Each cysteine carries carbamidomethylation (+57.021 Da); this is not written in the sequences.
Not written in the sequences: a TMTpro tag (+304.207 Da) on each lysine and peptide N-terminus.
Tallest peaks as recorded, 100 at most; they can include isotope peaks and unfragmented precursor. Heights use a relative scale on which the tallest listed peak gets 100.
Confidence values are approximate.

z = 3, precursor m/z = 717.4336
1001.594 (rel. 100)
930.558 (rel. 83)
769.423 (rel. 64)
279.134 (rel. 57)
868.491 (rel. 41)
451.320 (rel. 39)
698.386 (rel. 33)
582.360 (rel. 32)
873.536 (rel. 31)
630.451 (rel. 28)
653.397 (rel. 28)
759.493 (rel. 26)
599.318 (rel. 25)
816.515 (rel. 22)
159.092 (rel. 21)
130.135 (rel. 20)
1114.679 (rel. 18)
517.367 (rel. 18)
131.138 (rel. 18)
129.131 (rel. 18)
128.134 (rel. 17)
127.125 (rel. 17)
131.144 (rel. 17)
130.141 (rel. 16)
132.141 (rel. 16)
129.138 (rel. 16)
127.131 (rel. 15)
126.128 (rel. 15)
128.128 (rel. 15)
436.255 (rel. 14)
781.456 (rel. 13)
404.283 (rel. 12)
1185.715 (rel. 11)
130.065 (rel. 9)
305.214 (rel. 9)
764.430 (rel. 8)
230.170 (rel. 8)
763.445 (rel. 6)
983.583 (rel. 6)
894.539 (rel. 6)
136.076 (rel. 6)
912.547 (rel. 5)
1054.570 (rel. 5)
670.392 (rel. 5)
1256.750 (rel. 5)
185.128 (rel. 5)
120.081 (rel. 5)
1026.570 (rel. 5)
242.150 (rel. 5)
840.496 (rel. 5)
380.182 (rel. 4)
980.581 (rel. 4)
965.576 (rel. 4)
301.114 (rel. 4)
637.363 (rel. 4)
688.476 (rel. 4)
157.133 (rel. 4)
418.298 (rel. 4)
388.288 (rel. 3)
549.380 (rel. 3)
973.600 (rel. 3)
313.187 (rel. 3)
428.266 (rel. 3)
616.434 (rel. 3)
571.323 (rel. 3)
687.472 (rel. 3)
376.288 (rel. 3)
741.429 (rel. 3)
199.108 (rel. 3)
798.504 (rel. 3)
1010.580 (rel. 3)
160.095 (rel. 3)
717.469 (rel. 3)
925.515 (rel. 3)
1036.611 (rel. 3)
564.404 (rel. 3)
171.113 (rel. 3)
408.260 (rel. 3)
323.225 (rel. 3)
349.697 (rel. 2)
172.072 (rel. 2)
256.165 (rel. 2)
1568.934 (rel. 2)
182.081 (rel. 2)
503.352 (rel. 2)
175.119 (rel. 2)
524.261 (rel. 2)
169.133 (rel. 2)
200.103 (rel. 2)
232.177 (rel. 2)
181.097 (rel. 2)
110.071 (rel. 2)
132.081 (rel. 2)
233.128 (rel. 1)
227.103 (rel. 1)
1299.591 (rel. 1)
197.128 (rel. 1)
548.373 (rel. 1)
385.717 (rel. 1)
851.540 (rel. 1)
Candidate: VIIEGGGALAALQAMK
Confidence: 99%
PTMs: only the fixed ones | Molecular formula: C84[13C]14H170N20[15N]4O26S | Monoisotopic mass: 2149.2790 Da | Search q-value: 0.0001 | Organism: Mus musculus | Observed mass: 2149.279 Da
Fragment ions: [(1001.59, "b8+"), (930.56, "b7+"), (451.32, "y1+"), (582.36, "y2+"), (873.54, "b6+"), (630.45, "b3+"), (653.40, "y3+"), (759.49, "b4+"), (816.52, "b5+"), (130.14, "tag reporter"), (1114.68, "b9+"), (517.37, "b2+"), (131.14, "tag reporter"), (129.13, "tag reporter"), (128.13, "tag reporter"), (127.13, "tag reporter"), (131.14, "tag reporter"), (130.14, "tag reporter"), (132.14, "tag reporter"), (129.14, "tag reporter"), (127.13, "tag reporter"), (126.13, "tag reporter"), (128.13, "tag reporter"), (781.46, "y4+"), (404.28, "b1+"), (1185.72, "b10+"), (305.21, "cleaved tag"), (764.43, "y4-NH3+"), (763.45, "y4-H2O+"), (983.58, "b8-H2O+"), (894.54, "y5+"), (912.55, "b7-H2O+"), (1256.75, "b11+"), (185.13, "internal-AL"), (242.15, "internal-LQ"), (965.58, "y6+"), (301.11, "internal-EGGG"), (157.13, "internal-AL-CO"), (973.60, "a8+"), (313.19, "internal-ALQ"), (376.29, "a1+"), (798.50, "b5-H2O+"), (1036.61, "y7+"), (172.07, "internal-GGG"), (256.17, "internal-ALA"), (1568.93, "b14+"), (200.10, "internal-QA")]

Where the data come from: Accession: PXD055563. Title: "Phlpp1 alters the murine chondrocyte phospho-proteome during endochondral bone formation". The material is from Mus musculus. Sample details: material: chondrocytes; extract: total protein (unenriched); fraction: 07. Cleavage enzyme: trypsin. The mass spectrometer was Orbitrap Fusion Lumos.